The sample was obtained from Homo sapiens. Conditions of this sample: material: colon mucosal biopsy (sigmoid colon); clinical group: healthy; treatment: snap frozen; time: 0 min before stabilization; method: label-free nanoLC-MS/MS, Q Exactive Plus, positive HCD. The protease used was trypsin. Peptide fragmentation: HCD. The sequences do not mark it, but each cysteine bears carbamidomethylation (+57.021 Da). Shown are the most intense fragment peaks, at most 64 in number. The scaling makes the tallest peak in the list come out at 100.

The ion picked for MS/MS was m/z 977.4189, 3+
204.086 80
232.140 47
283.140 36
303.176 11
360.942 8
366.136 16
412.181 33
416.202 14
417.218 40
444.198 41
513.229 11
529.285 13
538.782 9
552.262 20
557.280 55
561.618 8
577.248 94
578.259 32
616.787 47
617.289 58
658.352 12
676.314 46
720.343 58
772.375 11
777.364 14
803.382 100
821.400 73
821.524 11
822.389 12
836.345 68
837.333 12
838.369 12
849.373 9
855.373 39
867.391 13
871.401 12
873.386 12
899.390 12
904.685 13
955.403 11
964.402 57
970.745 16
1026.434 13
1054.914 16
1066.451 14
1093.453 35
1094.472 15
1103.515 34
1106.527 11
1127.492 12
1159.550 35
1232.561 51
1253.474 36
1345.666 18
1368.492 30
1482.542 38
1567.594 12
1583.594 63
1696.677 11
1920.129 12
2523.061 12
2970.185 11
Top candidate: LHGHLYTPGQ[+0.9840]EITNDCEQCVCNAGR - 0.50 or LHGHLYTPGQEITNDCEQCVCNAGR isolated at M+1 - 0.35 or something else - 0.15
Either deamidation, or the instrument picked a heavier isotope.
Protein match: Mucin-2 (MUC2, Q02817)
Position in protein: 355-379
Neutral mass: 2929.235 Da
Fragment ions (best match): [(232.140, "y2"), (303.176, "y3"), (417.218, "y4"), (577.248, "y5"), (676.314, "y6"), (836.345, "y7"), (964.402, "y8"), (1054.914, "y18++"), (1093.453, "y9"), (1253.474, "y10"), (1368.492, "y11"), (1482.542, "y12"), (1583.594, "y13"), (1696.677, "y14")]